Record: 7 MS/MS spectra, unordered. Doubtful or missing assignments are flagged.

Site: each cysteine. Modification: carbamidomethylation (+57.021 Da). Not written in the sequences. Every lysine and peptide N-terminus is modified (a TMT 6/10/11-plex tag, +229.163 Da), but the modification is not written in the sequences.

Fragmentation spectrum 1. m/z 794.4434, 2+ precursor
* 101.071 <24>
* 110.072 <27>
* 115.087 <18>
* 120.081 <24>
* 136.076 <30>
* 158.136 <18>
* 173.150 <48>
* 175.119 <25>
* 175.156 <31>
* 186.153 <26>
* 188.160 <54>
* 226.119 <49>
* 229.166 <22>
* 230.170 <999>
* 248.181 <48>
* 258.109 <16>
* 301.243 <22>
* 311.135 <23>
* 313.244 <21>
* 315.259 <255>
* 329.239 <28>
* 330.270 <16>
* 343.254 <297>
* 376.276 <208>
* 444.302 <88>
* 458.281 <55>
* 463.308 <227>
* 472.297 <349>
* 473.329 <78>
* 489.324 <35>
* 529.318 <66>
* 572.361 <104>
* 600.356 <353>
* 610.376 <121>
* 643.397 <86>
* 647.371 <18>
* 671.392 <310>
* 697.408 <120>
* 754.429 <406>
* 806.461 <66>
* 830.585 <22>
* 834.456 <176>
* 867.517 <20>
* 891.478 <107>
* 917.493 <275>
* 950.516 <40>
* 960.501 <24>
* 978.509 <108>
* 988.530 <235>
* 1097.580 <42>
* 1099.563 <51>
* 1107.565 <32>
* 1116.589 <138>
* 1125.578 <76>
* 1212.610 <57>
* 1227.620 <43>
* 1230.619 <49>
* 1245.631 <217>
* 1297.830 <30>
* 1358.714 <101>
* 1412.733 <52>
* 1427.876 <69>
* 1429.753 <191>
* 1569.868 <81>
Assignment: IEQAYGSFSK (very strong, 99%)
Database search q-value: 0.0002
Peak assignments:
* 101.071 <24> imm Q
* 110.072 <27> unknown
* 115.087 <18> unknown
* 120.081 <24> imm F
* 136.076 <30> imm Y
* 158.136 <18> unknown
* 173.150 <48> unknown
* 175.119 <25> unknown
* 175.156 <31> unknown
* 186.153 <26> unknown
* 188.160 <54> unknown
* 226.119 <49> unknown
* 229.166 <22> unknown
* 230.170 <999> tag ion
* 248.181 <48> unknown
* 258.109 <16> internal EQ
* 301.243 <22> unknown
* 311.135 <23> unknown
* 313.244 <21> unknown
* 315.259 <255> a1
* 329.239 <28> unknown
* 330.270 <16> unknown
* 343.254 <297> b1
* 376.276 <208> y1
* 444.302 <88> a2
* 458.281 <55> unknown
* 463.308 <227> y2
* 472.297 <349> b2
* 473.329 <78> unknown
* 489.324 <35> unknown
* 529.318 <66> unknown
* 572.361 <104> a3
* 600.356 <353> b3
* 610.376 <121> y3
* 643.397 <86> a4
* 647.371 <18> unknown
* 671.392 <310> b4
* 697.408 <120> y4
* 754.429 <406> y5
* 806.461 <66> a5
* 830.585 <22> unknown
* 834.456 <176> b5
* 867.517 <20> unknown
* 891.478 <107> b6
* 917.493 <275> y6
* 950.516 <40> a7
* 960.501 <24> b7-18
* 978.509 <108> b7
* 988.530 <235> y7
* 1097.580 <42> a8
* 1099.563 <51> y8-17
* 1107.565 <32> b8-18
* 1116.589 <138> y8
* 1125.578 <76> b8
* 1212.610 <57> b9
* 1227.620 <43> y9-18
* 1230.619 <49> unknown
* 1245.631 <217> y9
* 1297.830 <30> unknown
* 1358.714 <101> unknown
* 1412.733 <52> unknown
* 1427.876 <69> unknown
* 1429.753 <191> unknown
* 1569.868 <81> unknown

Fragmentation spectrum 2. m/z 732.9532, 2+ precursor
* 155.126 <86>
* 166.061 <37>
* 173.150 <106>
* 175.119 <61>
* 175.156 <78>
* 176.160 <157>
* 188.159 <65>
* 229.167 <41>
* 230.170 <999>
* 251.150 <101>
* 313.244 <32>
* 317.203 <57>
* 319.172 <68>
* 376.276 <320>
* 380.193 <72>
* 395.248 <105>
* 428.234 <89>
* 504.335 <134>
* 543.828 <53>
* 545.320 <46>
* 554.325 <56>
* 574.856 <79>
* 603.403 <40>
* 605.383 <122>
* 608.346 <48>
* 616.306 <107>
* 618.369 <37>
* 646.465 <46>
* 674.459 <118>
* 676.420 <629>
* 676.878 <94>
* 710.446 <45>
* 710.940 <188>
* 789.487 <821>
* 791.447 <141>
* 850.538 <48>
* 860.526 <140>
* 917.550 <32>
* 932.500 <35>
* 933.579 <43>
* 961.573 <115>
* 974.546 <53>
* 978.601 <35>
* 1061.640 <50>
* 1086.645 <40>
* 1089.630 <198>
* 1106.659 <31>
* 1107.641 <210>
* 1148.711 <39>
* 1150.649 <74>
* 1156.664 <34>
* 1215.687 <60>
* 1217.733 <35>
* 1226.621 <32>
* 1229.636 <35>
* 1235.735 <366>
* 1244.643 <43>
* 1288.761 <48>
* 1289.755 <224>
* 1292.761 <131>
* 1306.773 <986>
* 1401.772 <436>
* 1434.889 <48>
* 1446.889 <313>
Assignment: SKDATQK (very strong, 99%)
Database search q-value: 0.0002
Peak assignments:
* 155.126 <86> unknown
* 166.061 <37> unknown
* 173.150 <106> unknown
* 175.119 <61> unknown
* 175.156 <78> unknown
* 176.160 <157> unknown
* 188.159 <65> unknown
* 229.167 <41> unknown
* 230.170 <999> tag ion
* 251.150 <101> unknown
* 313.244 <32> unknown
* 317.203 <57> b1
* 319.172 <68> unknown
* 376.276 <320> y1
* 380.193 <72> unknown
* 395.248 <105> unknown
* 428.234 <89> unknown
* 504.335 <134> y2
* 543.828 <53> unknown
* 545.320 <46> b6^2+
* 554.325 <56> unknown
* 574.856 <79> y6^2+
* 603.403 <40> unknown
* 605.383 <122> y3
* 608.346 <48> unknown
* 616.306 <107> unknown
* 618.369 <37> unknown
* 646.465 <46> a2
* 674.459 <118> b2
* 676.420 <629> y4
* 676.878 <94> unknown
* 710.446 <45> unknown
* 710.940 <188> unknown
* 789.487 <821> b3
* 791.447 <141> y5
* 850.538 <48> unknown
* 860.526 <140> b4
* 917.550 <32> unknown
* 932.500 <35> unknown
* 933.579 <43> a5
* 961.573 <115> b5
* 974.546 <53> unknown
* 978.601 <35> unknown
* 1061.640 <50> a6
* 1086.645 <40> unknown
* 1089.630 <198> b6
* 1106.659 <31> unknown
* 1107.641 <210> unknown
* 1148.711 <39> y6
* 1150.649 <74> unknown
* 1156.664 <34> unknown
* 1215.687 <60> unknown
* 1217.733 <35> unknown
* 1226.621 <32> unknown
* 1229.636 <35> unknown
* 1235.735 <366> unknown
* 1244.643 <43> unknown
* 1288.761 <48> unknown
* 1289.755 <224> unknown
* 1292.761 <131> unknown
* 1306.773 <986> unknown
* 1401.772 <436> unknown
* 1434.889 <48> unknown
* 1446.889 <313> unknown

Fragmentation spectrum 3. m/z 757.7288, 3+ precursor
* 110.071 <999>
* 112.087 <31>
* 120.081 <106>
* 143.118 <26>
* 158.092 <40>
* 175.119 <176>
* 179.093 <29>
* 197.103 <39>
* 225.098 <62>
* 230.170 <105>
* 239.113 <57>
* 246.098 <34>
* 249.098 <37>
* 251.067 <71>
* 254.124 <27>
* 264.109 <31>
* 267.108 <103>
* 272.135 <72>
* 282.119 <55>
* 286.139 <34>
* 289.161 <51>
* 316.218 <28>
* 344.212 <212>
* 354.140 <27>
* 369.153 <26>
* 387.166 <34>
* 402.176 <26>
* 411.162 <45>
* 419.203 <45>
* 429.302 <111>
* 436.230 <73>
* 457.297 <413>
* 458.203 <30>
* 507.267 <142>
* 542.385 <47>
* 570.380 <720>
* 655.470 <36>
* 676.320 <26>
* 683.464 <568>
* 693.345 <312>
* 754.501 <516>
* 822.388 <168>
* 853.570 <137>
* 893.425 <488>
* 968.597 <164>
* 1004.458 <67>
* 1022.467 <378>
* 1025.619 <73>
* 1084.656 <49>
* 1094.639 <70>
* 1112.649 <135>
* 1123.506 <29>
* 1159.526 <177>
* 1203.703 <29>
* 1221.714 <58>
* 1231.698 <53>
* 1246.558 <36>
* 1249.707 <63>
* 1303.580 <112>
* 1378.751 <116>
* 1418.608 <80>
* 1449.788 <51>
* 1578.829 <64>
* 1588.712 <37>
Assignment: NILIAVDGSHEAEWAFNR (very strong, 99%)
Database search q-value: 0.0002
Protein's organism: Staphylococcus aureus
Peak assignments:
* 110.071 <999> imm H
* 112.087 <31> imm R-17
* 120.081 <106> imm F
* 143.118 <26> unknown
* 158.092 <40> y1-17
* 175.119 <176> y1
* 179.093 <29> unknown
* 197.103 <39> internal SH-28
* 225.098 <62> internal SH
* 230.170 <105> tag ion
* 239.113 <57> internal HE-28
* 246.098 <34> unknown
* 249.098 <37> internal HE-18
* 251.067 <71> unknown
* 254.124 <27> unknown
* 264.109 <31> internal GSH-18
* 267.108 <103> internal HE
* 272.135 <72> y2-17
* 282.119 <55> internal GSH
* 286.139 <34> internal AVD
* 289.161 <51> y2
* 316.218 <28> a1
* 344.212 <212> b1
* 354.140 <27> internal SHE
* 369.153 <26> internal AEW-18
* 387.166 <34> internal AEW
* 402.176 <26> unknown
* 411.162 <45> internal GSHE
* 419.203 <45> y3-17
* 429.302 <111> a2
* 436.230 <73> y3
* 457.297 <413> b2
* 458.203 <30> internal AEWA
* 507.267 <142> y4
* 542.385 <47> a3
* 570.380 <720> b3
* 655.470 <36> a4
* 676.320 <26> y5-17
* 683.464 <568> b4
* 693.345 <312> y5
* 754.501 <516> b5
* 822.388 <168> y6
* 853.570 <137> b6
* 893.425 <488> y7
* 968.597 <164> b7
* 1004.458 <67> y8-18
* 1022.467 <378> y8
* 1025.619 <73> b8
* 1084.656 <49> a9
* 1094.639 <70> b9-18
* 1112.649 <135> b9
* 1123.506 <29> unknown
* 1159.526 <177> y9
* 1203.703 <29> unknown
* 1221.714 <58> a10
* 1231.698 <53> b10-18
* 1246.558 <36> y10
* 1249.707 <63> b10
* 1303.580 <112> y11
* 1378.751 <116> b11
* 1418.608 <80> y12
* 1449.788 <51> b12
* 1578.829 <64> b13
* 1588.712 <37> y14

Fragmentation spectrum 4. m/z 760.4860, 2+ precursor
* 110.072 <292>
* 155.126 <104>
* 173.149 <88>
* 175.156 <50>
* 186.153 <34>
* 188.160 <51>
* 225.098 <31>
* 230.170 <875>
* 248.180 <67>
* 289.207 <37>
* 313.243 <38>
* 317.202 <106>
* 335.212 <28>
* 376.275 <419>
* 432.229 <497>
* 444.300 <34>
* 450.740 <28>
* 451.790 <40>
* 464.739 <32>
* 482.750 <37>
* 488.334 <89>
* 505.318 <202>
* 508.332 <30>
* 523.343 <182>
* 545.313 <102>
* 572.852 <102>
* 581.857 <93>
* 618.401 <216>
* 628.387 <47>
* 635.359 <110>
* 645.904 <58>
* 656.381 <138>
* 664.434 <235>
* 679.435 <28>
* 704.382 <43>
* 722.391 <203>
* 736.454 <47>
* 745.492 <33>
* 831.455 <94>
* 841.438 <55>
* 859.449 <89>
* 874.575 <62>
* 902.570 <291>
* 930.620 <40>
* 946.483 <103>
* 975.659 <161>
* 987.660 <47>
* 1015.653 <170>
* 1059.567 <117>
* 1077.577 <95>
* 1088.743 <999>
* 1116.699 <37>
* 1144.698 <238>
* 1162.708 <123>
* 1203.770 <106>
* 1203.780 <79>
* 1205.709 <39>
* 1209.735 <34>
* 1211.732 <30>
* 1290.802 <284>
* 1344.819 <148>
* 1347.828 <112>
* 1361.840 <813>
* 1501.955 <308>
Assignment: SDLKLEK (weak, 60%); else SDIKIEK (weak, 40%)
Peak assignments (best match):
* 110.072 <292> unknown
* 155.126 <104> unknown
* 173.149 <88> unknown
* 175.156 <50> unknown
* 186.153 <34> unknown
* 188.160 <51> unknown
* 225.098 <31> unknown
* 230.170 <875> tag ion
* 248.180 <67> unknown
* 289.207 <37> a1
* 313.243 <38> unknown
* 317.202 <106> b1
* 335.212 <28> unknown
* 376.275 <419> y1
* 432.229 <497> b2
* 444.300 <34> unknown
* 450.740 <28> unknown
* 451.790 <40> b4^2+
* 464.739 <32> unknown
* 482.750 <37> unknown
* 488.334 <89> y4^2+
* 505.318 <202> y2
* 508.332 <30> b5^2+
* 523.343 <182> unknown
* 545.313 <102> b3
* 572.852 <102> b6^2+
* 581.857 <93> unknown
* 618.401 <216> y3
* 628.387 <47> unknown
* 635.359 <110> unknown
* 645.904 <58> unknown
* 656.381 <138> unknown
* 664.434 <235> unknown
* 679.435 <28> unknown
* 704.382 <43> unknown
* 722.391 <203> unknown
* 736.454 <47> unknown
* 745.492 <33> unknown
* 831.455 <94> unknown
* 841.438 <55> unknown
* 859.449 <89> unknown
* 874.575 <62> a4
* 902.570 <291> b4
* 930.620 <40> unknown
* 946.483 <103> unknown
* 975.659 <161> y4
* 987.660 <47> a5
* 1015.653 <170> b5
* 1059.567 <117> unknown
* 1077.577 <95> unknown
* 1088.743 <999> y5
* 1116.699 <37> a6
* 1144.698 <238> b6
* 1162.708 <123> unknown
* 1203.770 <106> y6
* 1203.780 <79> unknown
* 1205.709 <39> unknown
* 1209.735 <34> unknown
* 1211.732 <30> unknown
* 1290.802 <284> unknown
* 1344.819 <148> unknown
* 1347.828 <112> unknown
* 1361.840 <813> unknown
* 1501.955 <308> unknown

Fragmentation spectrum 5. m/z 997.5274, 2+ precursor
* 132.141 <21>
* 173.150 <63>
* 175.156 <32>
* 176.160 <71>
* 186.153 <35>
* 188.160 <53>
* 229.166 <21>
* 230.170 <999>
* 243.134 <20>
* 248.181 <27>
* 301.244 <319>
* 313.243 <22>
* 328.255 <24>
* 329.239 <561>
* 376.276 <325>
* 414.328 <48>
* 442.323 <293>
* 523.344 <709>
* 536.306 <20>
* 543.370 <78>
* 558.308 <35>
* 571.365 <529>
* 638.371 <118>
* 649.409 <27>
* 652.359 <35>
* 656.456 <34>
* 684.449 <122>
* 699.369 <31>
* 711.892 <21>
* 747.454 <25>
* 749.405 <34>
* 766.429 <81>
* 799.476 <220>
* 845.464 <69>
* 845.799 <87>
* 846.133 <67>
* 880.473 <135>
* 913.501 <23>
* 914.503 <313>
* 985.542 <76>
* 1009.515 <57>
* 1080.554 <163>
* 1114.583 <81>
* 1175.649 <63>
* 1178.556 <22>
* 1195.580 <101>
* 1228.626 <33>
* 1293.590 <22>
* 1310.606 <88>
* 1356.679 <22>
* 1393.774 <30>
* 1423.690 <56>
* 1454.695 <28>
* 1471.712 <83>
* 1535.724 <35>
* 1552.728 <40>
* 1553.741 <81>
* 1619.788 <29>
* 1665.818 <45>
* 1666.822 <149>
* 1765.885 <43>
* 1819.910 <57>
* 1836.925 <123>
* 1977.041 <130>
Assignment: VLEIDDAENQDFK (very strong, 99%)
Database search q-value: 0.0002
Peak assignments:
* 132.141 <21> unknown
* 173.150 <63> unknown
* 175.156 <32> unknown
* 176.160 <71> unknown
* 186.153 <35> unknown
* 188.160 <53> unknown
* 229.166 <21> unknown
* 230.170 <999> tag ion
* 243.134 <20> internal LE
* 248.181 <27> unknown
* 301.244 <319> a1
* 313.243 <22> unknown
* 328.255 <24> unknown
* 329.239 <561> b1
* 376.276 <325> y1
* 414.328 <48> a2
* 442.323 <293> b2
* 523.344 <709> y2
* 536.306 <20> unknown
* 543.370 <78> a3
* 558.308 <35> unknown
* 571.365 <529> b3
* 638.371 <118> y3
* 649.409 <27> unknown
* 652.359 <35> unknown
* 656.456 <34> a4
* 684.449 <122> b4
* 699.369 <31> unknown
* 711.892 <21> unknown
* 747.454 <25> unknown
* 749.405 <34> y4-17
* 766.429 <81> y4
* 799.476 <220> b5
* 845.464 <69> unknown
* 845.799 <87> unknown
* 846.133 <67> unknown
* 880.473 <135> y5
* 913.501 <23> unknown
* 914.503 <313> b6
* 985.542 <76> b7
* 1009.515 <57> y6
* 1080.554 <163> y7
* 1114.583 <81> b8
* 1175.649 <63> unknown
* 1178.556 <22> y8-17
* 1195.580 <101> y8
* 1228.626 <33> b9
* 1293.590 <22> y9-17
* 1310.606 <88> y9
* 1356.679 <22> b10
* 1393.774 <30> unknown
* 1423.690 <56> y10
* 1454.695 <28> b11-17
* 1471.712 <83> b11
* 1535.724 <35> unknown
* 1552.728 <40> y11
* 1553.741 <81> unknown
* 1619.788 <29> unknown
* 1665.818 <45> y12
* 1666.822 <149> unknown
* 1765.885 <43> unknown
* 1819.910 <57> unknown
* 1836.925 <123> unknown
* 1977.041 <130> unknown

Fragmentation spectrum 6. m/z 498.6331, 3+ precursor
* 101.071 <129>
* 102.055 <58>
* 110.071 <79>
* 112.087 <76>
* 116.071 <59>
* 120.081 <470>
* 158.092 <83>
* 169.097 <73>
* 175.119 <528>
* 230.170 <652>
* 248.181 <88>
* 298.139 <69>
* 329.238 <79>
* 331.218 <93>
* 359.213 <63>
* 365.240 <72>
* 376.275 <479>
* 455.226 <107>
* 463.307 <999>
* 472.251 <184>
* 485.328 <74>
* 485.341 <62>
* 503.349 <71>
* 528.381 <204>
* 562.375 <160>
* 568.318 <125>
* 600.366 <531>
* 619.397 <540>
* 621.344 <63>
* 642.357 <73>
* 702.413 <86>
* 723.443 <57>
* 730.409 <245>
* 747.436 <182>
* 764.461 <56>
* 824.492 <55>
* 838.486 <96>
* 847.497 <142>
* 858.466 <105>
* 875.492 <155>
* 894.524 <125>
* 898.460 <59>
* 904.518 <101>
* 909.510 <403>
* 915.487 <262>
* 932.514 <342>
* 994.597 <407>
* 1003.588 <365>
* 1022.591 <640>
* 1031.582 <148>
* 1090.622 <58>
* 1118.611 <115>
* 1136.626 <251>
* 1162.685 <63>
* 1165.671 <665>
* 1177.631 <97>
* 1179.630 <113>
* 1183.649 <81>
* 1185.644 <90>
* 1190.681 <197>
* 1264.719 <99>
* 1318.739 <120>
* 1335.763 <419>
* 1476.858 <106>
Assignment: VRDFQGVSK (very strong, 99%)
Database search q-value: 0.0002
Protein's organism: Staphylococcus aureus
Peak assignments:
* 101.071 <129> imm Q
* 102.055 <58> unknown
* 110.071 <79> unknown
* 112.087 <76> imm R-17
* 116.071 <59> unknown
* 120.081 <470> imm F
* 158.092 <83> unknown
* 169.097 <73> unknown
* 175.119 <528> unknown
* 230.170 <652> tag ion
* 248.181 <88> unknown
* 298.139 <69> unknown
* 329.238 <79> b1
* 331.218 <93> unknown
* 359.213 <63> unknown
* 365.240 <72> unknown
* 376.275 <479> y1
* 455.226 <107> unknown
* 463.307 <999> y2
* 472.251 <184> unknown
* 485.328 <74> unknown
* 485.341 <62> b2
* 503.349 <71> unknown
* 528.381 <204> unknown
* 562.375 <160> y3
* 568.318 <125> unknown
* 600.366 <531> b3
* 619.397 <540> y4
* 621.344 <63> unknown
* 642.357 <73> unknown
* 702.413 <86> unknown
* 723.443 <57> unknown
* 730.409 <245> b4-17
* 747.436 <182> b4
* 764.461 <56> unknown
* 824.492 <55> unknown
* 838.486 <96> unknown
* 847.497 <142> a5
* 858.466 <105> b5-17
* 875.492 <155> b5
* 894.524 <125> y6
* 898.460 <59> unknown
* 904.518 <101> a6
* 909.510 <403> unknown
* 915.487 <262> b6-17
* 932.514 <342> b6
* 994.597 <407> unknown
* 1003.588 <365> a7
* 1022.591 <640> unknown
* 1031.582 <148> b7
* 1090.622 <58> a8
* 1118.611 <115> b8
* 1136.626 <251> unknown
* 1162.685 <63> unknown
* 1165.671 <665> unknown
* 1177.631 <97> unknown
* 1179.630 <113> unknown
* 1183.649 <81> unknown
* 1185.644 <90> unknown
* 1190.681 <197> unknown
* 1264.719 <99> unknown
* 1318.739 <120> unknown
* 1335.763 <419> unknown
* 1476.858 <106> unknown

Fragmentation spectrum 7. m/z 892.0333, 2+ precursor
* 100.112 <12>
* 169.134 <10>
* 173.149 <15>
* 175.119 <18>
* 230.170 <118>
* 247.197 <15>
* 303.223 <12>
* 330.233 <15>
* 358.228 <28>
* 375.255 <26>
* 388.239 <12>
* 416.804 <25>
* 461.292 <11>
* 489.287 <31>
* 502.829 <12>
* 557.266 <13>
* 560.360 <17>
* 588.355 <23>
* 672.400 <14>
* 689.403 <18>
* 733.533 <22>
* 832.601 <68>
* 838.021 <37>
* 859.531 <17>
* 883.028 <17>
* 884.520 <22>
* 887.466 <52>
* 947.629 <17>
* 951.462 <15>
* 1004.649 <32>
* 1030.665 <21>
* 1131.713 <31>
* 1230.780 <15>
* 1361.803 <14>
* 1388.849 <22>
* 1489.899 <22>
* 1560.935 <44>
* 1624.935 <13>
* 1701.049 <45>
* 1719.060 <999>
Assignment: TGTVTM(+15.99)DVKK (strong, 90%)
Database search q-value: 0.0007
Protein's organism: Staphylococcus aureus
Peak assignments:
* 100.112 <12> unknown
* 169.134 <10> unknown
* 173.149 <15> unknown
* 175.119 <18> unknown
* 230.170 <118> tag ion
* 247.197 <15> unknown
* 303.223 <12> a1
* 330.233 <15> unknown
* 358.228 <28> unknown
* 375.255 <26> unknown
* 388.239 <12> b2
* 416.804 <25> unknown
* 461.292 <11> a3
* 489.287 <31> b3
* 502.829 <12> unknown
* 557.266 <13> unknown
* 560.360 <17> a4
* 588.355 <23> b4
* 672.400 <14> unknown
* 689.403 <18> b5
* 733.533 <22> y2
* 832.601 <68> y3
* 838.021 <37> unknown
* 859.531 <17> unknown
* 883.028 <17> prec-18^2+
* 884.520 <22> unknown
* 887.466 <52> b7-64
* 947.629 <17> y4
* 951.462 <15> b7
* 1004.649 <32> unknown
* 1030.665 <21> y5-64
* 1131.713 <31> y6-64
* 1230.780 <15> y7-64
* 1361.803 <14> unknown
* 1388.849 <22> y9-64
* 1489.899 <22> unknown
* 1560.935 <44> unknown
* 1624.935 <13> unknown
* 1701.049 <45> unknown
* 1719.060 <999> unknown

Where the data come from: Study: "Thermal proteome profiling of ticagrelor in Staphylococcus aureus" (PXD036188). Source organism: Staphylococcus aureus. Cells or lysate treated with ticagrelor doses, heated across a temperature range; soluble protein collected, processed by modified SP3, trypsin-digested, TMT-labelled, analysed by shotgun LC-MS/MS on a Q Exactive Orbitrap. Peptides were generated by digestion with trypsin. Measured on Q Exactive.